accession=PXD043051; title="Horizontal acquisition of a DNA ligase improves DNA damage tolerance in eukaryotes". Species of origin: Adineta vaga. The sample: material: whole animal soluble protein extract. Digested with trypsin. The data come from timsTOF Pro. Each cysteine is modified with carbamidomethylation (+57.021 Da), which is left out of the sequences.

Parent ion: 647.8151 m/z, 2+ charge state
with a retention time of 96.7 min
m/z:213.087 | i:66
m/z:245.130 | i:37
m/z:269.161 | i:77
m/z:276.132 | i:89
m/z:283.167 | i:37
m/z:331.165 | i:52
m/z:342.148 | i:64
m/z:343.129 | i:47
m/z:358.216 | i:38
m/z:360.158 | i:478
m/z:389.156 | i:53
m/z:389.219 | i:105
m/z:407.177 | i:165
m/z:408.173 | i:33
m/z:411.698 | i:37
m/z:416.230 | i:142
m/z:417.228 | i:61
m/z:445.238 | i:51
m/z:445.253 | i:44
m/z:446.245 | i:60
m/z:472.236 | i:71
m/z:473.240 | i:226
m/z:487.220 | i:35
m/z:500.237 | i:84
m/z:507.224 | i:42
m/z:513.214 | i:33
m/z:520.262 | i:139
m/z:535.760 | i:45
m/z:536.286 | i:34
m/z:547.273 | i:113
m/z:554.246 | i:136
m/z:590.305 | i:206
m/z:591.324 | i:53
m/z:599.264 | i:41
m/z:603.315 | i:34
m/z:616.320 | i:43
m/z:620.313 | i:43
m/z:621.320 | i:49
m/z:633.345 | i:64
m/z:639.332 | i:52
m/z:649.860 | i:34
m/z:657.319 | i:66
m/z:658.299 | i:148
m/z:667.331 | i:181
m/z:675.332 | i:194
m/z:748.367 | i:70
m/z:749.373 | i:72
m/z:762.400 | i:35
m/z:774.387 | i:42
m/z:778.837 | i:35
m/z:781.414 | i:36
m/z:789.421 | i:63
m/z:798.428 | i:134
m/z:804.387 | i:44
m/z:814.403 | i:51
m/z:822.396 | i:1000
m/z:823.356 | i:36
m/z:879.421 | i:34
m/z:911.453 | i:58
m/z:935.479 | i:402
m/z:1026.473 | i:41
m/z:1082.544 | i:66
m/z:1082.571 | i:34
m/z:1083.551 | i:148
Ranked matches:
* DPFLFQMFIH 0.99
Elemental formula: C64H87N13O14S; Theoretical neutral mass: 1293.6216 Da; Bonds covered: 8 of 9; Precursor neutral mass: 1293.616 Da; Specificity: one end was not made by the enzyme; Residues whose order the peaks leave open: I9-H10
Matched peaks:
213.087 → b2
245.130 → int PF
269.161 → y2
276.132 → int FQ
342.148 → b3-H2O
358.216 → int PFL
360.158 → b3
389.219 → int LFQ
407.177 → int FQM
411.698 → y6^2+
416.230 → y3
473.240 → b4
520.262 → int LFQM
536.286 → int FLFQ
547.273 → y4
554.246 → int FQMF
590.305 → y9^2+
620.313 → b5
658.299 → y5-NH3
675.332 → y5
748.367 → b6
822.396 → y6
879.421 → b7
935.479 → y7
1026.473 → b8
1082.544 → y8